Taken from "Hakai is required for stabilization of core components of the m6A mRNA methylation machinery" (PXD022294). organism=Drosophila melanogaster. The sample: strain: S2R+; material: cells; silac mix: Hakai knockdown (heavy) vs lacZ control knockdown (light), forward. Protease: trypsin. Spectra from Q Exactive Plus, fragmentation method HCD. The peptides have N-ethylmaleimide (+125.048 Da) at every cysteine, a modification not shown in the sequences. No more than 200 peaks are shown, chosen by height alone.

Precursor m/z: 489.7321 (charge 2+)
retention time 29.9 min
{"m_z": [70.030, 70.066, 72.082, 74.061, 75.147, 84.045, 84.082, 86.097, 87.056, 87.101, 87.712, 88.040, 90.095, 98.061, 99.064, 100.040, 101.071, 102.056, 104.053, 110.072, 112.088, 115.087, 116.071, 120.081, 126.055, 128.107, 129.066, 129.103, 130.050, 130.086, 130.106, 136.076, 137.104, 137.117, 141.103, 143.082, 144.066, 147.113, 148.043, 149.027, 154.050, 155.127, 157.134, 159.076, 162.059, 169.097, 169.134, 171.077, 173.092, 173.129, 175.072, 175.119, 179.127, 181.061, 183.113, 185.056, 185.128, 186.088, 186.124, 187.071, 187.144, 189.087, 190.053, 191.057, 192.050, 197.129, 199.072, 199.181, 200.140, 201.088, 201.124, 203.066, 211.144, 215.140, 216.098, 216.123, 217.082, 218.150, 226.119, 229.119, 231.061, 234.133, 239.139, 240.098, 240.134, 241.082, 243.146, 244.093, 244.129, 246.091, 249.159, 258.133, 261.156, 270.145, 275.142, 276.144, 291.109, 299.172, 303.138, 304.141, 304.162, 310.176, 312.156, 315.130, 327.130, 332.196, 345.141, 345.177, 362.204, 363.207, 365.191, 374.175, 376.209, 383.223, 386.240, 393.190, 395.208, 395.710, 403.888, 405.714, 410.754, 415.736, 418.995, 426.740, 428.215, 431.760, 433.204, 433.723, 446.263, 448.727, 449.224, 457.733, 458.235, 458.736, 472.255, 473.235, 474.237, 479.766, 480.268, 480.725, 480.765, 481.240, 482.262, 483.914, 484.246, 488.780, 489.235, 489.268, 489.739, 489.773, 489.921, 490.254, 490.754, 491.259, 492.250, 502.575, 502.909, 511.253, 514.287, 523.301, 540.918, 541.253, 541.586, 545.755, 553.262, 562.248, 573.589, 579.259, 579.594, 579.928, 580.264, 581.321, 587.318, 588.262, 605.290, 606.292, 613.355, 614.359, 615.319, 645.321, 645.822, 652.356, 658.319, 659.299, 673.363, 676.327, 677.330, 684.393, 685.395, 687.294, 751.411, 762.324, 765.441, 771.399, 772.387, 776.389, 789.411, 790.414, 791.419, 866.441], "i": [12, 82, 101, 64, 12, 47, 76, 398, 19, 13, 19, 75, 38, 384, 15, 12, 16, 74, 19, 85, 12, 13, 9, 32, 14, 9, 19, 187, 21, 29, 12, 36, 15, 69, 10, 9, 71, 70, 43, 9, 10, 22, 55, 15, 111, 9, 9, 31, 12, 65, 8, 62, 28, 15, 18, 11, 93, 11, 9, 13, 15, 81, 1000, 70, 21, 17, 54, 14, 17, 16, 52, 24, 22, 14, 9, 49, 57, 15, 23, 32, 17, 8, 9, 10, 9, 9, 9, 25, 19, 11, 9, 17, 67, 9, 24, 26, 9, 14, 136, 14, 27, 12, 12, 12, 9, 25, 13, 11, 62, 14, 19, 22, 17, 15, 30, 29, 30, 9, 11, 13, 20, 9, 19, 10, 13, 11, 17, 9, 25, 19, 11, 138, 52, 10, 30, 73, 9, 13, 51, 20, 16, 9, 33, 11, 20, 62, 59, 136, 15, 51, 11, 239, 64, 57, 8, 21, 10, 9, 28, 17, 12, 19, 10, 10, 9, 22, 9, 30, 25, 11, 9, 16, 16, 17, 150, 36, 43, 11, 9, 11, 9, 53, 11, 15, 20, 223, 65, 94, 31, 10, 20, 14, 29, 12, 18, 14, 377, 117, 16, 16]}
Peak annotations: 74.06: T immonium | 84.05: E-H2O immonium | 84.08: K-NH3 immonium | 86.10: L/I immonium | 87.06: N immonium | 87.10: L/I immonium iso1 | 102.06: E immonium | 104.05: M immonium | 129.10: y1-H2O | 130.09: y1-NH3 | 130.11: y1-H2O iso1 | 147.11: y1 | 157.13: internal LA-CO | 162.06: a1 | 185.13: internal LA | 186.09: internal AN | 190.05: b1 | 191.06: b1 iso1 | 216.10: internal TN | 239.14: b2-CH4SO | 243.15: y2-H2O | 244.09: internal NE | 244.13: y2-NH3 | 261.16: y2 | 275.14: a2 | 299.17: internal LAN | 303.14: b2 | 304.14: b2 iso1 | 310.18: b3-CH4SO | 315.13: internal ANE | 327.13: internal NET-H2O | 345.14: internal NET | 345.18: y3-NH3 | 362.20: y3 | 363.21: y3 iso1 | 374.18: b3 | 395.21: y7(2+) | 395.71: y7(2+) iso1 | 428.22: internal LANE | 457.73: precursor-CH4SO(2+) | 458.24: precursor-CH4SO(2+) iso1 | 458.74: precursor-CH4SO(2+) iso2 | 473.24: y4-H2O | 474.24: y4-H2O iso1 | 480.73: precursor-H2O(2+) | 553.26: b5-CH4SO | 588.26: y5-NH3 | 605.29: y5 | 606.29: y5 iso1 | 658.32: y6-H2O | 659.30: y6-NH3 | 676.33: y6 | 677.33: y6 iso1 | 771.40: y7-H2O | 772.39: y7-NH3 | 789.41: y7 | 790.41: y7 iso1 | 791.42: y7 iso2
Candidate sequences:
  (+42.01)-M(+15.99)LANETNK, probability 99%
Calculated mass: 977.4488 Da | Share of listed intensity explained: 51% | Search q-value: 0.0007 | Species: Drosophila melanogaster | Measured neutral mass: 977.450 Da